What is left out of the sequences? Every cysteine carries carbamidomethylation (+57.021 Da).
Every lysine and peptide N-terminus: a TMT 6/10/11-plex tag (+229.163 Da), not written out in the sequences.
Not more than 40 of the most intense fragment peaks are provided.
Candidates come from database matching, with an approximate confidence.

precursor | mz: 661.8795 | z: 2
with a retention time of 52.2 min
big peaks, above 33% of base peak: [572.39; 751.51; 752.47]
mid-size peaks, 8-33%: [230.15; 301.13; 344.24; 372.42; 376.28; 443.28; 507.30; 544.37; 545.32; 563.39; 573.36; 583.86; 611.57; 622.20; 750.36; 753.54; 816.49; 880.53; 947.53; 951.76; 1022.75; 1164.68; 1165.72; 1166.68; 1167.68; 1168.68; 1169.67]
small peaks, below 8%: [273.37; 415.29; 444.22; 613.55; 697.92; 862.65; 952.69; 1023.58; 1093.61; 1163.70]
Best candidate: AAAEPFMK
Est. probability: 0.99
PTMs: only the fixed ones; Monoisotopic mass: 1321.7470 Da; Matched intensity: 66%; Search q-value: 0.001; Protein match: ABM domain-containing protein (PCAL00307_LOCUS7846, A0A7S3ZSL6); Protein positions: 172-179; Neutral mass: 1321.744 Da
What each peak is: a1 at 273.37, b1 at 301.13, a2 at 344.24, b2 at 372.42, y1 at 376.28, a3 at 415.29, b3 at 443.28, b3 13C at 444.22, y2 at 507.30, a4 at 544.37, b4 at 572.39, b4 13C at 573.36, y4 at 751.51, y4 13C at 752.47, b6 at 816.49, y5-H2O at 862.65, y5 at 880.53, b7 at 947.53, y6 at 951.76, y6 13C at 952.69, y7 at 1022.75, y7 13C at 1023.58

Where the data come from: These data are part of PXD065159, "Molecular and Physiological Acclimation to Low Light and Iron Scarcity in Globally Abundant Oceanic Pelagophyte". Sample origin: Pelagomonas calceolata. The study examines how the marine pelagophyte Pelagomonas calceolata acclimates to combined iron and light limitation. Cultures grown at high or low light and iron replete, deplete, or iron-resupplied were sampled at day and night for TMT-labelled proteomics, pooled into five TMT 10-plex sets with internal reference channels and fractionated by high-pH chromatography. Sample conditions: strain: CCMP1756; material: cells; medium: Aquil synthetic seawater; mixed conditions: iron replete, deplete and resupply at high and low light, day and night, plus pooled reference; fraction: 10. Enzymatic digestion was performed using trypsin. Instrument used: LTQ Orbitrap Velos. Fragmentation used: CID. Fragment m/z values are accurate only to about 0.5.